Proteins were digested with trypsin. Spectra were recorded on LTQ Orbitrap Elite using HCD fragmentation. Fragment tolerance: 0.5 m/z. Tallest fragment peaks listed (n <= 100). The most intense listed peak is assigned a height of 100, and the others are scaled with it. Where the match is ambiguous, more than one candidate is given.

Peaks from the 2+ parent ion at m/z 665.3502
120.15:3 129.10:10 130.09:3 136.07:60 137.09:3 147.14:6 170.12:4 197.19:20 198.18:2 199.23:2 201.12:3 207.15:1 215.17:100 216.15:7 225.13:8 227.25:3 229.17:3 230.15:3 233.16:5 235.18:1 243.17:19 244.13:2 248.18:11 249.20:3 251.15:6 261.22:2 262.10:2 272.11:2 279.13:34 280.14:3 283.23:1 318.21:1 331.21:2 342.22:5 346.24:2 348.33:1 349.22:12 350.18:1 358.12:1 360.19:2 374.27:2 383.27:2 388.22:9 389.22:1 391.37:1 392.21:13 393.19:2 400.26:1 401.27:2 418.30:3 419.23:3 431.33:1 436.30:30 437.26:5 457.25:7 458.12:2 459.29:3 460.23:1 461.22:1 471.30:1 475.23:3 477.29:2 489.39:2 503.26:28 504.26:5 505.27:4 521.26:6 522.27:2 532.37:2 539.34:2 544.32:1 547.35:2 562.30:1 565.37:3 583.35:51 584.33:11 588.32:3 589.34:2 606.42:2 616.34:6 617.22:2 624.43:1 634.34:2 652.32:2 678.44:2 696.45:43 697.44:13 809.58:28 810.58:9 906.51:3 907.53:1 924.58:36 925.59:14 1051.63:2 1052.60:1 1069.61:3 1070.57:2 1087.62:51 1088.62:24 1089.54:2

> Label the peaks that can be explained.
y1 at 147.14 | y2 at 248.18 | y3 at 349.22 | y4 at 436.30 | y5 at 583.35 | y6 at 696.45 | y7 at 809.58 | y8 at 924.58 | y9 at 1087.62 | b2 at 243.17 | b4 at 521.26 | b5 at 634.34 | y1-H2O at 129.10 | y4-H2O at 418.30 | y5-H2O at 565.37 | y6-H2O at 678.44 | y8-H2O at 906.51 | y9-H2O at 1069.61 | b2-H2O at 225.13 | b3-H2O at 388.22 | b4-H2O at 503.26 | b5-H2O at 616.34 | a2 at 215.17 | imm(F) at 120.15 | imm(Y) at 136.07 | y3 13C at 350.18 | b3-H2O 13C at 389.22 | y4 13C at 437.26 | b4 13C at 522.27 | y5 13C at 584.33 | b5-H2O 13C at 617.22 | y6 13C at 697.44 | y7 13C at 810.58 | y8 13C at 925.59 | y9 13C at 1088.62

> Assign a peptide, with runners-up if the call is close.
EIYDLLFSTTK (confidence 99%)

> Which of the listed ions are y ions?
y1, y2, y3, y4, y5, y6, y7, y8 and y9.

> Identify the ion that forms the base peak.
The m/z 215.17 peak is a2, meaning the first 2 residues (EI), charge 1+, minus CO.

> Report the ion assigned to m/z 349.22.
At m/z 349.22 the ion is y3, which denotes the last 3 residues (TTK), charge 1+.